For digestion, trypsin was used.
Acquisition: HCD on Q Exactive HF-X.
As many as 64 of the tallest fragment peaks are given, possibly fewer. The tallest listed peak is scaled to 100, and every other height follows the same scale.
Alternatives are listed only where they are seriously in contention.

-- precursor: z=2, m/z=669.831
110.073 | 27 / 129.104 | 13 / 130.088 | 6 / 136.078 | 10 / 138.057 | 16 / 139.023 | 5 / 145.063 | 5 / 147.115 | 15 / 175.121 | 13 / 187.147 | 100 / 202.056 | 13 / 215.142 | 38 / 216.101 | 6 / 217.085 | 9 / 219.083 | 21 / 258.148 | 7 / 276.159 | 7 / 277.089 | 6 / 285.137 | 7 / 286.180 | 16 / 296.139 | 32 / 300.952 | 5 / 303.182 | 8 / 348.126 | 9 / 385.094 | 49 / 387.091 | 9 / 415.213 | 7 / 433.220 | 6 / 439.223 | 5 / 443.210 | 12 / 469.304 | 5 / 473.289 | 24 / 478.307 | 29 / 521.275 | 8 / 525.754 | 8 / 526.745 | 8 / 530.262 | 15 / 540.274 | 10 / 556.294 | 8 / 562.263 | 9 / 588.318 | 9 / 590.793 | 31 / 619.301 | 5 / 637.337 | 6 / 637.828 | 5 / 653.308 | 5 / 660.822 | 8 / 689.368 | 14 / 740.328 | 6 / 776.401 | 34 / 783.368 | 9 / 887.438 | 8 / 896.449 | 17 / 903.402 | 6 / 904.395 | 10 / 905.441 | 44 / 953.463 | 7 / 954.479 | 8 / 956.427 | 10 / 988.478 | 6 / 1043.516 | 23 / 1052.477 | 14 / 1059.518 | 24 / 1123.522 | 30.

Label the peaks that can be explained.
ion	m/z
H immonium	110.073
y1-H2O	129.104
y1-NH3	130.088
Y immonium	136.078
y1	147.115
y2-H2O	258.148
y2	276.159
b3	296.139
a4	415.213
y3	439.223
b4	443.210
y4	540.274
b5	556.294
y9^2+	590.793
y10^2+	619.301
p-H2O^2+	660.822
y6	783.368
y7	896.449
y8	1043.516

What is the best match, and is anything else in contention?
1) TGHFIQDTYEK - almost certain, 99%
Probably co-isolated: TIAM[Oxidation]ESTDGLQR, 2+, precursor 669.33. Ions: y1 175.121, b2 215.142, b3 286.180, y2 303.182, b4 433.220, y4 473.289, b5 562.263, y5 588.318, y6 689.368, y7 776.401, y8 905.441, y9 1052.477, y10 1123.522